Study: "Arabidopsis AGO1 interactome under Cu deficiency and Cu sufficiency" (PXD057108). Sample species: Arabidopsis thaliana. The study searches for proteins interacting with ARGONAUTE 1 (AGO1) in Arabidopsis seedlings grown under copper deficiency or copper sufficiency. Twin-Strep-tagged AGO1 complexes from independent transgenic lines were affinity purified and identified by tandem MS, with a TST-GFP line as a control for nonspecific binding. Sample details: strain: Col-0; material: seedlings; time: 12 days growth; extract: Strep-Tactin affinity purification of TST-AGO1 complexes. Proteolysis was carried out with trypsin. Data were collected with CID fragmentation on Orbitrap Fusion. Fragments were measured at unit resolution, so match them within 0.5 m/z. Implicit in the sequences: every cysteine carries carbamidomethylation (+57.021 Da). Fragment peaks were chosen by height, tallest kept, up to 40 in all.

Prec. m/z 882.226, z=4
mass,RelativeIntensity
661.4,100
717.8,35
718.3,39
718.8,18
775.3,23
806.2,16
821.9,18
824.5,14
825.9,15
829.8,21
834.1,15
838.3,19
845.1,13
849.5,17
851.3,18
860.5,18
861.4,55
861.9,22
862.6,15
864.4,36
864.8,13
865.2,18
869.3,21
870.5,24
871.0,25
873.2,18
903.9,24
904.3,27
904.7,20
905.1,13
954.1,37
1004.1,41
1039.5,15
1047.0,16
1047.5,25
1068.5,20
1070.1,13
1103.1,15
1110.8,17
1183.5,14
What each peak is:
661.4 y12(2+)
717.8 y13(2+)
1004.1 y18(2+)
860.5 b18(2+)
1103.1 b22(2+)
Suggested sequence: AKLGGIPVGVVAVETQTVMQIIPADPGQLDSHER - toss-up
Neutral mass: 3524.875 Da